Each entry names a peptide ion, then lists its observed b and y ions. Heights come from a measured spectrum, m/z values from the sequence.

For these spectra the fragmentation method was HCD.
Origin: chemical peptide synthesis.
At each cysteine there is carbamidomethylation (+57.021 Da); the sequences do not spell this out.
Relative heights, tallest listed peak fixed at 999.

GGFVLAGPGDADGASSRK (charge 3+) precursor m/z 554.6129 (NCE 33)
[147.1128,40] "y1"
[262.1186,490] "b3"
[303.1719,20] "y6^2"
[360.6854,30] "y7^2"
[361.1870,210] "b4"
[396.2039,40] "y8^2"
[453.7174,40] "y9^2"
[474.2711,50] "b5"
[477.2780,50] "y4"
[482.2281,30] "y10^2"
[530.7545,759] "y11^2"
[545.3082,40] "b6"
[548.3151,60] "y5"
[559.2653,999] "y12^2"
[594.7838,589] "y13^2"
[605.3365,370] "y6"
[651.3259,350] "y14^2"
[700.8600,70] "y15^2"
[720.3635,400] "y7"
[774.3943,20] "y16^2"
[791.4006,250] "y8"
[906.4276,90] "y9"
[963.4490,160] "y10"
[1060.5018,50] "y11"
[1117.5232,60] "y12"
[1188.5603,20] "y13"

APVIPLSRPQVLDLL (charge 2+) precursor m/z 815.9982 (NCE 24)
[169.0972,60] "b2"
[245.1860,30] "y2"
[268.1656,450] "b3"
[360.2129,10] "y3"
[381.2496,589] "b4"
[473.2970,20] "y4"
[478.3024,10] "b5"
[579.8533,30] "b11^2"
[591.3865,20] "b6"
[625.8770,130] "y11^2"
[636.3953,70] "b12^2"
[682.4190,70] "y12^2"
[693.9088,210] "b13^2"
[750.4509,230] "b14^2"
[780.4796,40] "y14^2"
[797.4767,50] "y7"
[834.5196,60] "b8"
[953.5778,20] "y8"
[1040.6099,30] "y9"
[1153.6940,20] "y10"
[1158.6993,40] "b11"
[1250.7467,999] "y11"
[1271.7834,20] "b12"
[1363.8308,60] "y12"
[1386.8103,30] "b13"
[1462.8992,30] "y13"

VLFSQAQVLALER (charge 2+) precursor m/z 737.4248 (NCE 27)
[175.1190,100] "y1"
[213.1598,749] "b2"
[304.1616,160] "y2"
[360.2282,180] "b3"
[417.2456,210] "y3"
[447.2602,90] "b4"
[488.2827,460] "y4"
[514.2984,80] "y9^2"
[557.8144,80] "y10^2"
[575.3188,90] "b5"
[601.3668,539] "y5"
[631.3486,330] "y11^2"
[646.3559,110] "b6"
[687.8906,60] "y12^2"
[700.4352,420] "y6"
[774.4145,100] "b7"
[828.4938,669] "y7"
[873.4828,90] "b8"
[899.5309,999] "y8"
[986.5670,60] "b9"
[1027.5895,390] "y9"
[1057.6040,30] "b10"
[1114.6215,869] "y10"
[1261.6899,649] "y11"
[1374.7739,20] "y12"

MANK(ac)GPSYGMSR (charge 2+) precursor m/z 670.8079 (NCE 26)
[175.1190,20] "y1"
[203.0849,100] "b2"
[262.1510,60] "y2"
[317.1278,90] "b3"
[393.1915,10] "y3"
[450.2129,160] "y4"
[487.2333,210] "b4"
[512.7477,90] "y9^2"
[544.2548,110] "b5"
[569.7691,250] "y10^2"
[605.2877,60] "y11^2"
[613.2762,70] "y5"
[700.3083,40] "y6"
[797.3610,500] "y7"
[854.3825,999] "y8"
[1024.4880,180] "y9"
[1138.5310,130] "y10"
[1209.5681,30] "y11"

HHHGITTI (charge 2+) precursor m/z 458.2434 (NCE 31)
[132.1019,584] "y1"
[233.1496,999] "y2"
[235.1064,584] "b4^2"
[275.1251,999] "b2"
[291.6484,507] "b5^2"
[342.1722,415] "b6^2"
[392.6961,292] "b7^2"
[412.1840,215] "b3"
[469.2055,768] "b4"
[582.2896,630] "b5"
[683.3372,169] "b6"

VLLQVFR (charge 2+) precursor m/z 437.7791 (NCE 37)
[175.1190,300] "y1"
[213.1598,330] "b2"
[322.1874,140] "y2"
[326.2438,10] "b3"
[421.2558,310] "y3"
[454.3024,10] "b4"
[549.3143,519] "y4"
[662.3984,999] "y5"
[775.4825,220] "y6"

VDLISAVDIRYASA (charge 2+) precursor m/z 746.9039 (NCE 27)
[177.0870,160] "y2"
[215.1026,140] "b2"
[248.1241,130] "y3"
[328.1867,899] "b3"
[411.1874,130] "y4"
[441.2708,130] "b4"
[528.3028,589] "b5"
[541.8138,30] "b10^2"
[567.2885,190] "y5"
[599.3399,999] "b6"
[623.3455,20] "b11^2"
[680.3726,460] "y6"
[698.4083,200] "b7"
[795.3995,320] "y7"
[813.4352,30] "b8"
[894.4680,380] "y8"
[965.5051,280] "y9"
[1052.5371,999] "y10"
[1082.6205,40] "b10"
[1165.6212,180] "y11"
[1245.6837,20] "b11"
[1278.7052,30] "y12"
[1316.7208,50] "b12"

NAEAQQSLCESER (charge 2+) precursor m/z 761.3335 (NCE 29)
[175.1190,190] "y1"
[186.0873,809] "b2"
[315.1299,669] "b3"
[386.1670,270] "b4"
[391.1936,220] "y3"
[514.2256,80] "b5"
[520.2361,250] "y4"
[568.7537,60] "y9^2"
[642.2842,130] "b6"
[680.2668,569] "y5"
[793.3509,310] "y6"
[880.3829,999] "y7"
[1008.4415,979] "y8"
[1136.5001,609] "y9"
[1207.5372,819] "y10"
[1336.5797,310] "y11"

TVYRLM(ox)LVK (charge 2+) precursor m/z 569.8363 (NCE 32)
[147.1128,999] "y1"
[201.1234,450] "b2"
[246.1812,360] "y2"
[317.1896,20] "b5^2"
[359.2653,90] "y3"
[390.7073,460] "b6^2"
[447.2493,160] "b7^2"
[469.7782,80] "y7^2"
[496.7835,50] "b8^2"
[506.3007,30] "y4"
[519.3124,60] "y8^2"
[520.2878,110] "b4"
[619.3848,40] "y5"
[633.3719,90] "b5"
[775.4858,30] "y6"
[780.4073,440] "b6"
[893.4913,719] "b7"
[938.5492,270] "y7"
[992.5598,490] "b8"
[1037.6176,20] "y8"

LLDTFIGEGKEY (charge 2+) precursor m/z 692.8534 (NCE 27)
[182.0812,120] "y1"
[227.1754,410] "b2"
[311.1237,30] "y2"
[342.2024,290] "b3"
[439.2187,60] "y3"
[443.2500,180] "b4"
[496.2402,280] "y4"
[590.3184,290] "b5"
[602.3164,50] "b11^2"
[625.2828,100] "y5"
[636.3113,20] "y11^2"
[682.3043,999] "y6"
[703.4025,120] "b6"
[760.4240,10] "b7"
[795.3883,649] "y7"
[889.4666,30] "b8"
[942.4567,310] "y8"
[946.4880,20] "b9"
[1043.5044,300] "y9"
[1074.5830,40] "b10"
[1158.5314,919] "y10"
[1203.6256,120] "b11"
[1271.6154,140] "y11"

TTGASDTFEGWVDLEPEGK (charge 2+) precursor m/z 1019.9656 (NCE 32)
[147.1128,30] "y1"
[203.1026,70] "b2"
[204.1343,230] "y2"
[260.1241,90] "b3"
[331.1612,40] "b4"
[333.1768,70] "y3"
[430.2296,999] "y4"
[533.2202,40] "b6"
[559.2722,100] "y5"
[634.2679,20] "b7"
[672.3563,110] "y6"
[787.3832,180] "y7"
[886.4517,110] "y8"
[1072.5310,60] "y9"
[1129.5524,210] "y10"
[1258.5950,110] "y11"
[1405.6635,50] "y12"
[1506.7111,50] "y13"